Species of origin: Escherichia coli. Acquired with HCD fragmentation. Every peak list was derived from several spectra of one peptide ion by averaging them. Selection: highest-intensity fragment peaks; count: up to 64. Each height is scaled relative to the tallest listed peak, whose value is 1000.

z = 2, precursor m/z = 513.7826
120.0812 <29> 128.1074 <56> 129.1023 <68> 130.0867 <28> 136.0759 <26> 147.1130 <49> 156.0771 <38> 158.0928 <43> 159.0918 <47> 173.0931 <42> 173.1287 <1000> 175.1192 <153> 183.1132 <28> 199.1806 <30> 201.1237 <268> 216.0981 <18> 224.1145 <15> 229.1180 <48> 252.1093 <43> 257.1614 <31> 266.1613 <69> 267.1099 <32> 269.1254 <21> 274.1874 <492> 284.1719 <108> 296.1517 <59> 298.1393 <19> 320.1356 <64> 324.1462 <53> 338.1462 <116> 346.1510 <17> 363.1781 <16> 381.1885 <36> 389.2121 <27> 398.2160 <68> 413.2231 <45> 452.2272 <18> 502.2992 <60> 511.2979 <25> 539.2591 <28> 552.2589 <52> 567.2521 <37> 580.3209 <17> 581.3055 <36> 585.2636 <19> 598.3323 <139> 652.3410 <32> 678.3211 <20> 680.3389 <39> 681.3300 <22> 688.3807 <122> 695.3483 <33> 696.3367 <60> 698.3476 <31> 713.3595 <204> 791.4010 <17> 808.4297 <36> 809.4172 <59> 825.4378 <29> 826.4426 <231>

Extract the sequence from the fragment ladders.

Precursor neutral mass is 1025.551 Da (m/z 513.7826, charge state 2+).

y ladder (C-terminus first), start = water + proton (19.018):
y1 147.1130: +128.0952 = K
y2 284.1719: +137.0589 = H
y3 398.2160: +114.0441 = N
y4 511.2979: +113.0819 = L/I
y5 598.3323: +87.0344 = S
y6 713.3595: +115.0272 = D
y7 826.4426: +113.0831 = L/I
MH+ minus the last y ion: 200.12 = possibly L/I + S, or T + V (order not shown)

From these steps alone: (200.12 Da)LDSLNHK. Mass does not tell L from I, so L stands for either.

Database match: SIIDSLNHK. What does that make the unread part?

SI weighs 200.116, for the gap of 200.12.
The whole peptide comes to 1025.551 Da, against 1025.551 measured.

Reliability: near certain
Explained peaks: y1 147.11 | y2 284.17 | y3 398.22 | y4 511.30 | y5 598.33 | y6 713.36 | y7 826.44 | b2 201.12 | y1-H2O 129.10 | y1-NH3 130.09 | y2-H2O 266.16 | y3-NH3 381.19 | y5-H2O 580.32 | y5-NH3 581.31 | y6-H2O 695.35 | y6-NH3 696.34 | y7-H2O 808.43 | y7-NH3 809.42 | b2-H2O 183.11 | a2 173.13 | internal-NH-CO 224.11 | internal-ID 229.12 | internal-NH 252.11 | internal-SLNH 452.23